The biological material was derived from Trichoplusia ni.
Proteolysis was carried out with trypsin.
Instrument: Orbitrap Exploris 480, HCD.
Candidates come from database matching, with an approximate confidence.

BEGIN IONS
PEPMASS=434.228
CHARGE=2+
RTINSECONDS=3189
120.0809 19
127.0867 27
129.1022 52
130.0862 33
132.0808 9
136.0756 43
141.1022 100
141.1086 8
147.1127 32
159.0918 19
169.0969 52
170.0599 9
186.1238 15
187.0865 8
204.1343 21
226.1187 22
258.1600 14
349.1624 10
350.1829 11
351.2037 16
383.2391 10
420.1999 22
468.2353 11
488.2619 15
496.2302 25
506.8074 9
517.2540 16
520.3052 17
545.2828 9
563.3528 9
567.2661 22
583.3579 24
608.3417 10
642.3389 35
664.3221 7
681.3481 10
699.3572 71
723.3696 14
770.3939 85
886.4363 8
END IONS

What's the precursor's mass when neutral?
Subtract 1.00728 from the m/z and multiply the result by 2: 866.441 Da.

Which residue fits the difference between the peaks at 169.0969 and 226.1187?
For a gap of 57.0218, the match is glycine (G), with residue mass 57.0215.

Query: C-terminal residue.
Lysine, written K.

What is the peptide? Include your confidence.
#1 PAGPGHFGK, 0.99

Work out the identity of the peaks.
120.0809,Imm-F
129.1022,y1-H2O
130.0862,y1-NH3
141.1022,a2
147.1127,y1
169.0969,b2
186.1238,y2-H2O
204.1343,y2
226.1187,b3
349.1624,internal GPGH
350.1829,y7 2+
351.2037,y3
488.2619,y4
496.2302,internal PGHFG
517.2540,b6
545.2828,y5
642.3389,y6
664.3221,b7
699.3572,y7
770.3939,y8

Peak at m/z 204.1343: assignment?
The peak at m/z 204.1343 is the ion y2, which here means the last 2 residues (GK), charge 1+.

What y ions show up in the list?
y1, y2, y3, y4, y5, y6, y7 and y8.